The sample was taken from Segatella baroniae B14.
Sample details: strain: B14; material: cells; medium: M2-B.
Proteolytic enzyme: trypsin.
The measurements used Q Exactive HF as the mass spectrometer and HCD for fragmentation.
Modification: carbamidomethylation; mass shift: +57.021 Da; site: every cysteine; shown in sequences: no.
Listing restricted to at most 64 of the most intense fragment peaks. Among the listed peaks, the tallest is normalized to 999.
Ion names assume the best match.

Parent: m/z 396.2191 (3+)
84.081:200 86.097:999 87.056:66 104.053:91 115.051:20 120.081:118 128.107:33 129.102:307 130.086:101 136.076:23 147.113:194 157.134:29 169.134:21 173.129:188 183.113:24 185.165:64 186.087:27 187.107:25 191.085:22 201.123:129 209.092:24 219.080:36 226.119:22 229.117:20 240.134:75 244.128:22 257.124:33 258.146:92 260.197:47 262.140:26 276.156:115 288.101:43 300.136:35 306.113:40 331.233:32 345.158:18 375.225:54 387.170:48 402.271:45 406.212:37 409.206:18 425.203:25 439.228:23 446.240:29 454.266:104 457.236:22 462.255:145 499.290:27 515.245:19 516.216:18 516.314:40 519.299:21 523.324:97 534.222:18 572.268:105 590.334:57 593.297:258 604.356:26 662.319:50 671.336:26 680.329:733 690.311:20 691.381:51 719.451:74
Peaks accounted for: 147.113: y1 +K | 260.197: y2 +I | 331.233: y3 +A | 402.271: y4 +A | 516.314: y5 +N | 115.051: b2 +GG | 457.236: b5 +DKV | 572.268: b6 +D | 671.336: b7 +V | 129.102: y1-H2O | 130.086: y1-NH3 | 499.290: y5-NH3 | 439.228: b5-H2O | 87.056: a2 | 257.124: int NAA | 84.081: imm. K-NH3 | 86.097: imm. L/I
Ranking:
  GGDKVDVNAAIK, probability 0.99
Theoretical neutral mass: 1185.6354 Da
Mass error: +0.1 ppm
Cleavages seen: 8 of 11
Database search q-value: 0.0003
Apparently also in the isolation window: ISMSVEK (2+), giving 201.123: b2 | 276.156: y2 | 375.225: y3 | 462.255: y4 | 593.297: y5 | 680.329: y6